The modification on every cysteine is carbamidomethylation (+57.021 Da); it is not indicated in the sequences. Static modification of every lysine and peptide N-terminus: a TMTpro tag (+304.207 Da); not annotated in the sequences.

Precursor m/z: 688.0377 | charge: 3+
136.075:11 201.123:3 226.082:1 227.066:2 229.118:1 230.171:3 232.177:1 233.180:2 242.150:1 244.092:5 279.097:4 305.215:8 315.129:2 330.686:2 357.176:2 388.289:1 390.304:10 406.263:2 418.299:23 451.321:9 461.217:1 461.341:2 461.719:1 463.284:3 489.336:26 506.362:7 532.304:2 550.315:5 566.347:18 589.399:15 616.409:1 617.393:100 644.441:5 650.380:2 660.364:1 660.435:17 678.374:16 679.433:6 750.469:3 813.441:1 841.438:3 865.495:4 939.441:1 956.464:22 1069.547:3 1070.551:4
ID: TGSQYDIQDAIDK, firm, 99%
Modified residues: only the fixed ones
Calculated monoisotopic mass: 2061.0875 Da
Mass error: +1.8 ppm
Intensity explained: 35%
Bond coverage: 12 of 12
Stretches of unproven order: none
Assigned peaks: [(136.075, "imm. Y"), (305.215, "whole tag"), (315.129, "int. QDA"), (357.176, "int. DIQ"), (406.263, "b1+"), (451.321, "y1+"), (463.284, "b2+"), (532.304, "b3-H2O+"), (550.315, "b3+"), (566.347, "y2+"), (650.380, "a4+"), (660.364, "b4-H2O+"), (678.374, "b4+"), (679.433, "y3+"), (750.469, "y4+"), (813.441, "a5+"), (841.438, "b5+"), (865.495, "y5+"), (939.441, "b6-NH3+"), (956.464, "b6+"), (1069.547, "b7+"), (1070.551, "b7+ isotope")]

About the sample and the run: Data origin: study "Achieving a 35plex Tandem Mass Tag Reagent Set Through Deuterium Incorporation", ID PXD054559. Species sampled: Homo sapiens. Sample details: material: cells. enzyme=trypsin. MS2 fragmentation method: HCD.